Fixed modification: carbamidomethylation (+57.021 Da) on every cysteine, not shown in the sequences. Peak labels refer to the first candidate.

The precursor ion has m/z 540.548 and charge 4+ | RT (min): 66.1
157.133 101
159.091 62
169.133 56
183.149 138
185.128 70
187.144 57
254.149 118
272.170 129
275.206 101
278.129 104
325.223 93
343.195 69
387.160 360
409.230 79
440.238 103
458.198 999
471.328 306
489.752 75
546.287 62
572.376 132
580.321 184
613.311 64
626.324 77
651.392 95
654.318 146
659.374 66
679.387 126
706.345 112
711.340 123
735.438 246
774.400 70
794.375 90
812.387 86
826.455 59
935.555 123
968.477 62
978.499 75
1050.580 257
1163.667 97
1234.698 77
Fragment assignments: y2 +KK at 275.206 | y4 +PV at 471.328 | y5 +T at 572.376 | y6 +Y at 735.438 | y8 +SI at 935.555 | y9 +D at 1050.580 | y10 +I at 1163.667 | y11 +A at 1234.698 | b3 +RDD at 387.160 | b4 +A at 458.198 | b5^2 +P at 278.129 | b6 +V at 654.318 | b7 +G at 711.340 | b8 +T at 812.387 | b8-H2O at 794.375 | b10-H2O at 978.499 | b10-H2O^2 at 489.752 | a6 at 626.324 | internal LA-CO at 157.133 | internal LA at 185.128 | internal PVG at 254.149 | internal PVK at 325.223 | internal GTLA at 343.195
Suggested sequence: RDDAPVGTLAIDSIYTPVKK, probability 99%
PTMs: none; Chemical formula: C96H159N25O31; Calculated mass: 2158.1634 Da; Explained intensity: 72%; Bonds covered: 14 of 19; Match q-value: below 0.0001; From protein: DNA-directed RNA polymerase subunit alpha (rpoA, Q8DS36); Position in protein: 154-173; Organism: Streptococcus mutans; Measured neutral mass: 2158.163 Da; Order not fixed by the main ion series: R1-D3, S13-I14, P17-V18

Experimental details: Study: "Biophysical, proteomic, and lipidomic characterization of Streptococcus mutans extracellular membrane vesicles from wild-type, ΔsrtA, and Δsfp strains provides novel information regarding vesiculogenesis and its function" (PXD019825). Species: Streptococcus mutans serotype C. Sample details: material: cytoplasmic membrane; medium: Terleckyj defined medium; genotype: srtA deletion. Cleaved with trypsin. Instrument = Q Exactive HF.